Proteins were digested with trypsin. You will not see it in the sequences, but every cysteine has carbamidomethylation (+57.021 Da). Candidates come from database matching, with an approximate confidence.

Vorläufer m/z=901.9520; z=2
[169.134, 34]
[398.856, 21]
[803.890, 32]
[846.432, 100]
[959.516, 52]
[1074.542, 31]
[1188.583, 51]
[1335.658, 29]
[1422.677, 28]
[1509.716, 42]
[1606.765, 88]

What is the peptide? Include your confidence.
PVPSSFNDITQEAELR (0.99)

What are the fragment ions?
ion	m/z
y7	846.432
y8	959.516
y9	1074.542
y10	1188.583
y11	1335.658
y12	1422.677
y13	1509.716
y14	1606.765
y14^2	803.890
a2	169.134

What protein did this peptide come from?
Beta-glucuronidase (Gusb, P06760), residues 78 to 93.

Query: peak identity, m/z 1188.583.
Ion: y10. m/z: 1188.583. Corresponds to the last 10 residues (NDITQEAELR), charge 1+.

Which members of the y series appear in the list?
y7, y8, y9, y10, y11, y12, y13 and y14.

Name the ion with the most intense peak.
The identity of the m/z 846.432 peak is y7: the last 7 residues (TQEAELR), charge 1+.